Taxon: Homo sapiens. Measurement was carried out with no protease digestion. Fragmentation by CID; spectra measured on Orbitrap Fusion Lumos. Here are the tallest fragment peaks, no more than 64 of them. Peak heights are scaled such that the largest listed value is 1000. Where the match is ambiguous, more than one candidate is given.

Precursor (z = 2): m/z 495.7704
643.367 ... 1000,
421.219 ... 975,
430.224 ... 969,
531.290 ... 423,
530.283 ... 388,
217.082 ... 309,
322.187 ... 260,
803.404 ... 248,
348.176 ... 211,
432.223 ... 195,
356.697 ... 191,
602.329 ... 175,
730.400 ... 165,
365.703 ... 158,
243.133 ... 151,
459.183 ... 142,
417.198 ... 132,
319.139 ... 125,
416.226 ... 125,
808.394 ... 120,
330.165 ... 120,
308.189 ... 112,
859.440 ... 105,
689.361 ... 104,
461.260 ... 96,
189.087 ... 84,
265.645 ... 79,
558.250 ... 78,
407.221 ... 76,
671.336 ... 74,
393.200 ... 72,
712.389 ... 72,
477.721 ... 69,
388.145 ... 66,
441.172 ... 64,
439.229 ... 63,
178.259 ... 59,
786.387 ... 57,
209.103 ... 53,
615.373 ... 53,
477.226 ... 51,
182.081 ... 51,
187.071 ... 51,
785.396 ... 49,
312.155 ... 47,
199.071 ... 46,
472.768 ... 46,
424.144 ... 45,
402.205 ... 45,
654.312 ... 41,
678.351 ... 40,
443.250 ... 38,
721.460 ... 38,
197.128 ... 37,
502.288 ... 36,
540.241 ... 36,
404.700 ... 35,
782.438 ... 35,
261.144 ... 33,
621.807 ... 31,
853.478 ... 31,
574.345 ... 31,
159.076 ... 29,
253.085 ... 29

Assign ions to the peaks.
189.087 is internal-SE-CO | 199.071 is internal-SE-H2O | 209.103 is b2 | 217.082 is internal-SE | 243.133 is y2-H2O | 261.144 is y2 | 265.645 is b5²⁺ | 322.187 is b6²⁺ | 330.165 is y3-H2O | 348.176 is y3 | 356.697 is b7-H2O²⁺ | 365.703 is b7²⁺ | 417.198 is b4 | 421.219 is b8-H2O²⁺ | 430.224 is b8²⁺ | 443.250 is y4-H2O | 461.260 is y4 | 502.288 is a5 | 530.283 is b5 | 574.345 is y5 | 615.373 is a6 | 643.367 is b6 | 712.389 is b7-H2O | 730.400 is b7 | 782.438 is y7 | 853.478 is y8 | 859.440 is b8

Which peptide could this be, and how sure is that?
HAAHIISEL (secure)

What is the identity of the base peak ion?
Peak m/z 643.367 -> b6: the first 6 residues (HAAHII), charge 1+.

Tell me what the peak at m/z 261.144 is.
m/z 261.144 is due to y2, that is, the last 2 residues (EL), charge 1+.

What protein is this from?
Far upstream element-binding protein 3 (FUBP3, Q96I24), residues 312 to 320.